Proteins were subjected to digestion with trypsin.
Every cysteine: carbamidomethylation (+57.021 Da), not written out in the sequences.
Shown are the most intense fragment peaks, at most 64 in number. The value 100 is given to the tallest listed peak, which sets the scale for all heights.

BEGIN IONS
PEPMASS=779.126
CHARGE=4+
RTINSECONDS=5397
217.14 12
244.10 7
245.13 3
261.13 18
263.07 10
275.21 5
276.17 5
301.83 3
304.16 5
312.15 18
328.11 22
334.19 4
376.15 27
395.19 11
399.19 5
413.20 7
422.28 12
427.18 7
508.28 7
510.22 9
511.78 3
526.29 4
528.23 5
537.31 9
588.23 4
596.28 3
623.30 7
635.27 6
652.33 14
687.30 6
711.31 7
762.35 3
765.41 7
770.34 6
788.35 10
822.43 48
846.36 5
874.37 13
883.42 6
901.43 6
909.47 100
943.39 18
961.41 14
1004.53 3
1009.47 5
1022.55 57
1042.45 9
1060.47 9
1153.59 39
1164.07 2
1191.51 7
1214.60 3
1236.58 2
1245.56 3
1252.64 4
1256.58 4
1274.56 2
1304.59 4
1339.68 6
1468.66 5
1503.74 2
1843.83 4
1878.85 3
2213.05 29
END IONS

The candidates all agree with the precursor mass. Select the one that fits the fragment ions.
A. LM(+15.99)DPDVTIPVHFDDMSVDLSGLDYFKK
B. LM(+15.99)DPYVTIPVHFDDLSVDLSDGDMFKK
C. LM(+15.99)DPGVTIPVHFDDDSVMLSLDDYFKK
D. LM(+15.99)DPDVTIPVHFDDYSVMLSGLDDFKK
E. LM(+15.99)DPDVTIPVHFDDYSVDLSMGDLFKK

LM(+15.99)DPDVTIPVHFDDYSVMLSGLDDFKK, candidate D. Looking at matched b and y ions, we get 9 for A, 4 for B, 4 for C, 19 for D and 12 for E.

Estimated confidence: 99%
Marked peaks:
y2	275.21
y3	422.28
y4	537.31
y5	652.33
y6	765.41
y7	822.43
y8	909.47
y9	1022.55
y9++	511.78
y10	1153.59
y11	1252.64
y12	1339.68
y19	2213.05
b2	261.13
b3	376.15
b5	588.23
b6	687.30
b7	788.35
b8	901.43
y9-H2O	1004.53
b3-CH4SO	312.15
b6-CH4SO	623.30
b7-H2O	770.34
b8-H2O	883.42
b16-H2O	1843.83
int ML-CO	217.14
int ML	245.13
int M(+15.99)D	263.07
int FK	276.17
int DPD	328.11
int PVH	334.19
int PDVT	413.20
int DPDV	427.18
int PDVTI	526.29
int PVHFD	596.28
int PVHFDD	711.31